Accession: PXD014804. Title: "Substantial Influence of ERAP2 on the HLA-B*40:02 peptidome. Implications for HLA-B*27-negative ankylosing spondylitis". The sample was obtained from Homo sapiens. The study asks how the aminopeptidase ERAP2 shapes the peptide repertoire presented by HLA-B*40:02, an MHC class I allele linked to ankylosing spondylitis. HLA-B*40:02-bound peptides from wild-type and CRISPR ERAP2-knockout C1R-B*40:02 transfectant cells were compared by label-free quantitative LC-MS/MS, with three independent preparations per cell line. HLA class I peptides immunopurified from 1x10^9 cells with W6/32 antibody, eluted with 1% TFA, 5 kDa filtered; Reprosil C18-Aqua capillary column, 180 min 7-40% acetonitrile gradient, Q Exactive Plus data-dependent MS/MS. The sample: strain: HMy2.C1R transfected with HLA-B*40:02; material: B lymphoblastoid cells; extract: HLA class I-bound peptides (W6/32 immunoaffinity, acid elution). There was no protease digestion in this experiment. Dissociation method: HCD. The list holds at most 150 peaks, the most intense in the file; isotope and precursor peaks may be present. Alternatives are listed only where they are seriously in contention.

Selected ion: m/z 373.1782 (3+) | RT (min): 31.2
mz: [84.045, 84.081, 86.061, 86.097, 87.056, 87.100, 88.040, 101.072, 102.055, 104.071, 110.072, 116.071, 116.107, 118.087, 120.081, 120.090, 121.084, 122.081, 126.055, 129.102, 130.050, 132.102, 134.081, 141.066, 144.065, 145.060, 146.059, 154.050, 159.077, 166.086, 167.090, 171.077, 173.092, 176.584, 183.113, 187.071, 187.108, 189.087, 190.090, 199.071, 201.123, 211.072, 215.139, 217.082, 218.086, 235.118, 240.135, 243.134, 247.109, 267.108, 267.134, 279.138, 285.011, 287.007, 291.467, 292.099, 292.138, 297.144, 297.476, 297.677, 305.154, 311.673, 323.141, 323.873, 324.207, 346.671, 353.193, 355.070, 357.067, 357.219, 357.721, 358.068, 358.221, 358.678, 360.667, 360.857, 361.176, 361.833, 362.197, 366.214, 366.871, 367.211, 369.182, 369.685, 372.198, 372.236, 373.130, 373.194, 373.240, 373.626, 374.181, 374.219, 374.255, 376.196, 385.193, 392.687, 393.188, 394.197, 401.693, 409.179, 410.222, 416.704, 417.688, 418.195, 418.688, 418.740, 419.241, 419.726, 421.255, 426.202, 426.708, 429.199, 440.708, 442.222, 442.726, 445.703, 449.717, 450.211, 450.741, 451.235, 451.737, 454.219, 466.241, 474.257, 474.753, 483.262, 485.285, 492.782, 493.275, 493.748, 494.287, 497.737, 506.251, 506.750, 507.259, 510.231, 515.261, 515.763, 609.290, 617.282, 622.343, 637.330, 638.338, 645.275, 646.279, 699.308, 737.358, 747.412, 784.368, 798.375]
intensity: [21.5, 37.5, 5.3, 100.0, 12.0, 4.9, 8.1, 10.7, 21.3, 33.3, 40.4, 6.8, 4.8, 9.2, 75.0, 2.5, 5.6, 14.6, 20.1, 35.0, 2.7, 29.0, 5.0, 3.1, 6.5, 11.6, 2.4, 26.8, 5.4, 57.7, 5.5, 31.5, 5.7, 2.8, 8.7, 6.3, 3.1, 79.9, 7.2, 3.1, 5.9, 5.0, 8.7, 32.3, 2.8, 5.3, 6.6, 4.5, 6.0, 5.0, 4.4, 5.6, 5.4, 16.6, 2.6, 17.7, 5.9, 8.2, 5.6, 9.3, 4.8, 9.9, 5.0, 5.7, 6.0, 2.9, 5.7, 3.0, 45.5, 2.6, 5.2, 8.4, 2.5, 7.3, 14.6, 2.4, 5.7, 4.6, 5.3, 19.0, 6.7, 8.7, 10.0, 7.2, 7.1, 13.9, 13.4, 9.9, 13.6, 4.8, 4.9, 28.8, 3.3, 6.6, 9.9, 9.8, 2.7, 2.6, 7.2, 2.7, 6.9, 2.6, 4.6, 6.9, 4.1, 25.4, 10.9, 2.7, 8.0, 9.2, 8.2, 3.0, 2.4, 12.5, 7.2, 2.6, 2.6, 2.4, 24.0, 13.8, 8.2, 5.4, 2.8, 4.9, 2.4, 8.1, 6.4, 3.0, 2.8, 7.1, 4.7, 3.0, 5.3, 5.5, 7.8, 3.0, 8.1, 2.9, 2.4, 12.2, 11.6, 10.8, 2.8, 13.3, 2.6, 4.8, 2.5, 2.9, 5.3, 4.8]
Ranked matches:
#1 KEHDVQNTF [highly likely]
Mods: none | Precursor mass error: -6.4 ppm | Intensity explained: 24% | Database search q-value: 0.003 | Protein: 3-oxoacyl-[acyl-carrier-protein] reductase (CBR4, Q8N4T8) | Species: Homo sapiens | Measured neutral mass: 1116.513 Da | Stretches of unproven order: K1-D4
Peak assignments: {"120.081": "imm(F)", "166.086": "y1", "110.072": "imm(H)", "84.081": "imm(K-NH3)", "84.045": "imm(E-H2O)", "102.055": "imm(E)", "360.667": "b6-NH3++", "87.056": "imm(N)", "101.072": "imm(Q)", "369.182": "b6++", "426.202": "b7++", "367.211": "a3", "426.708": "b7++ M+1", "88.040": "imm(D)", "369.685": "b6++ M+1", "240.135": "b2-H2O", "247.109": "b4-NH3++", "121.084": "imm(F) M+1", "167.090": "y1 M+1", "305.154": "b5++", "417.688": "b7-NH3++", "267.134": "y2", "510.231": "b4", "737.358": "b6"}